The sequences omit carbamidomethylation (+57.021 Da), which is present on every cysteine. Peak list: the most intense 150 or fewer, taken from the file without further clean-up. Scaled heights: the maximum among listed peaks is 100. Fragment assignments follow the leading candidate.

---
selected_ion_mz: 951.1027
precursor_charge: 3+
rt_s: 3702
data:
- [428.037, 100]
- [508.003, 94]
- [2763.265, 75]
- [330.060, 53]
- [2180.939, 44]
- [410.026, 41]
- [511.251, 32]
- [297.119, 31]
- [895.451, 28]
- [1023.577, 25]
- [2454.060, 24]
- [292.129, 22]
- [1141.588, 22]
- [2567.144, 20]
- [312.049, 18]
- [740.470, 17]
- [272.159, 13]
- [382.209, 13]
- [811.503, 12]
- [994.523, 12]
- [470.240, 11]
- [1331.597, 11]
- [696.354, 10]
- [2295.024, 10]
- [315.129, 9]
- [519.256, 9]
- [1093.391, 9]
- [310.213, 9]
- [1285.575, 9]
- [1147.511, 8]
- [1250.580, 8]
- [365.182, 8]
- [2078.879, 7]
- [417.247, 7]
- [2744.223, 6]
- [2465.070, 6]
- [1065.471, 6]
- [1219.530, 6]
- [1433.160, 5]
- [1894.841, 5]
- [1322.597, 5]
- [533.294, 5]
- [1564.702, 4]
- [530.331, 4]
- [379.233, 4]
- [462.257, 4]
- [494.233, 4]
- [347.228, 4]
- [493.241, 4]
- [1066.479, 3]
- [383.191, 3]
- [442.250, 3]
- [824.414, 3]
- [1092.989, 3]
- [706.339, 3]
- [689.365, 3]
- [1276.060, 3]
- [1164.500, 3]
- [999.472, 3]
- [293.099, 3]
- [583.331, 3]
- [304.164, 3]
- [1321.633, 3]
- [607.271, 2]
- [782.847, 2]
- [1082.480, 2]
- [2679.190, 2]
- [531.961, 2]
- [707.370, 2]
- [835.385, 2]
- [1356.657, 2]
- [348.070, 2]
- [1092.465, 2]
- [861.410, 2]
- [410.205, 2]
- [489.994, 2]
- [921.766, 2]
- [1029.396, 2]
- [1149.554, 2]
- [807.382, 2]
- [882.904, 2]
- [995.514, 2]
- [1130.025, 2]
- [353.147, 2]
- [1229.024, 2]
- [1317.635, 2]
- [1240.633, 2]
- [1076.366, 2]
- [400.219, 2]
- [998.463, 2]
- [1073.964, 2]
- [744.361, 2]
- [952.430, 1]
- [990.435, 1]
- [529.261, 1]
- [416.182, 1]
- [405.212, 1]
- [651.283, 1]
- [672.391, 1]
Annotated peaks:
347.23,y3
462.26,y4
533.29,y5
696.35,y6
824.41,y7
895.45,y8
994.52,y9
1141.59,y10
292.13,b2
405.21,b3
519.26,b4
744.36,b6
1164.50,b10
807.38,y7-NH3
835.39,y15-H2O++
Best candidate: YQLNPQGM[Oxidation]DTSNMDVFVAQYADTVK (prob. 80%); YQLNPQGMDTSNM[Oxidation]DVFVAQYADTVK (prob. 10%)
The peaks do not settle the modification site.
Observed mass: 2850.286 Da

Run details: The proteins underwent trypsin digestion.